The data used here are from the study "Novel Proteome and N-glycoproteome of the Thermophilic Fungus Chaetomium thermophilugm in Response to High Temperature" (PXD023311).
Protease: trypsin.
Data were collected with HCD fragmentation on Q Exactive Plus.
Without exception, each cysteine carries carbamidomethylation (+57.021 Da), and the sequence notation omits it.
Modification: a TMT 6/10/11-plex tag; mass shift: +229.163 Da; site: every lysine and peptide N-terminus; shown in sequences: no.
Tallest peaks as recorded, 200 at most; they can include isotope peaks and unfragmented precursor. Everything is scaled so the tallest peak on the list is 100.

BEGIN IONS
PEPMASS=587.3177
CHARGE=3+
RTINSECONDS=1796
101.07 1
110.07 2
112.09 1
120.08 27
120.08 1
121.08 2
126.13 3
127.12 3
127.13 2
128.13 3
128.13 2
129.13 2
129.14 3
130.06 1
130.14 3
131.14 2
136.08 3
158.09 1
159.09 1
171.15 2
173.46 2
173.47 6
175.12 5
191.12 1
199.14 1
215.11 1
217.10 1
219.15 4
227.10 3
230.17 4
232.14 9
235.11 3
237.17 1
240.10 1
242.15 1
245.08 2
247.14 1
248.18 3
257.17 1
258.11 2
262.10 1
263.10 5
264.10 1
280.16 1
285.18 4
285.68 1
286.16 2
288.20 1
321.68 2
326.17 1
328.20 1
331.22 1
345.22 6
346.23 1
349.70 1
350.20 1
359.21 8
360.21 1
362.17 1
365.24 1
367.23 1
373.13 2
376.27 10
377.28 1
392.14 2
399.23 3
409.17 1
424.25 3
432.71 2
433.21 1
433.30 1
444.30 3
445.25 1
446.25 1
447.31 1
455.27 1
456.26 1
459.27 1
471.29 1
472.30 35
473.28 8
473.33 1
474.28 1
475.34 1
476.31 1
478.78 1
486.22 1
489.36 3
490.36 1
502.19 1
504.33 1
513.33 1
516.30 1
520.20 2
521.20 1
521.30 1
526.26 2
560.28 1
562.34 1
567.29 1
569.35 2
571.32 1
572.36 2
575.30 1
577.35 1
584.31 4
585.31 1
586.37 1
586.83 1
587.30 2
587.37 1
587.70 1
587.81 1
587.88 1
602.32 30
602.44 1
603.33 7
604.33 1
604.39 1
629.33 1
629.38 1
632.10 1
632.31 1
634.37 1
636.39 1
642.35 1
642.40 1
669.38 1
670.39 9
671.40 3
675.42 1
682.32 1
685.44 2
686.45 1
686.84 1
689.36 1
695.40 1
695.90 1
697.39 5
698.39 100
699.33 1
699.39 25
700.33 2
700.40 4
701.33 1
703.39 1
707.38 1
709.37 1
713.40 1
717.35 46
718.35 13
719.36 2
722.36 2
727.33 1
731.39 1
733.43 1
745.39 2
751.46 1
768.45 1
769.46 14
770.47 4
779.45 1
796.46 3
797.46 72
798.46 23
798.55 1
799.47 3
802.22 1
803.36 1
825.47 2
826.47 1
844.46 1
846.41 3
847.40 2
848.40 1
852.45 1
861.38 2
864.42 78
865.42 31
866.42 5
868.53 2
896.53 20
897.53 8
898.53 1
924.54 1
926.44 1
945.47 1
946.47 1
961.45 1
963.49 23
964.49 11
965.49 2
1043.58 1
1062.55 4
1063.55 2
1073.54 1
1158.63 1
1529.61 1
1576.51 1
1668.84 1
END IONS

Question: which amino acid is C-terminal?
Arginine, written R.

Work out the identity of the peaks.
101.07	immonium Q
112.09	immonium R-NH3
120.08	immonium F
121.08	immonium F M+1
126.13	reporter ion
127.12	reporter ion
127.13	reporter ion
128.13	reporter ion
128.13	reporter ion
129.13	reporter ion
129.14	reporter ion
130.14	reporter ion
131.14	reporter ion
158.09	y1-NH3
171.15	internal VV-CO
175.12	y1
199.14	internal VV
215.11	y2-NH3
219.15	internal VF-CO
227.10	internal PE
230.17	cleaved tag
232.14	y2
235.11	internal FD-CO
240.10	internal EQ-H2O
242.15	internal QL
245.08	internal DE
247.14	internal VF
258.11	internal EQ
263.10	internal FD
264.10	internal FD M+1
326.17	internal PEV
328.20	y3-NH3
331.22	a1
345.22	y3
346.23	y3 M+1
359.21	b1
360.21	b1 M+1
362.17	internal VFD
373.13	internal DEQ
392.14	internal FDE
432.71	y7 2+
433.21	y7 2+ M+1
444.30	a2
455.27	y4-H2O
456.26	y4-NH3
472.30	b2
473.28	y4
474.28	y4 M+1
486.22	internal DEQL
520.20	internal FDEQ
521.20	internal FDEQ M+1
569.35	b3
584.31	y5-H2O
602.32	y5
603.33	y5 M+1
604.33	y5 M+2
670.39	a4
671.40	a4 M+1
698.39	b4
699.39	b4 M+1
700.33	y6-NH3
700.40	b4 M+2
701.33	y6-NH3 M+1
717.35	y6
718.35	y6 M+1
719.36	y6 M+2
769.46	a5
770.47	a5 M+1
779.45	b5-H2O
797.46	b5
798.46	b5 M+1
799.47	b5 M+2
846.41	y7-H2O
864.42	y7
865.42	y7 M+1
866.42	y7 M+2
868.53	a6
896.53	b6
897.53	b6 M+1
898.53	b6 M+2
945.47	y8-H2O
963.49	y8
964.49	y8 M+1
965.49	y8 M+2
1062.55	y9
1063.55	y9 M+1
1158.63	b8

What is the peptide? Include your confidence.
ELPEVVFDEQLGR
Confidence: confident
Also possible: none in contention

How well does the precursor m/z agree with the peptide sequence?
Against the calculated m/z of 587.3191, the error is -2.4 ppm.

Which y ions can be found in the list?
y1, y2, y3, y4, y5, y6, y7, y8 and y9.

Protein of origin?
tRNA (guanine(26)-N(2))-dimethyltransferase (CTHT_0038300, G0S8J4, Chaetomium thermophilum), residues 655 to 667.

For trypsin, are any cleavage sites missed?
None.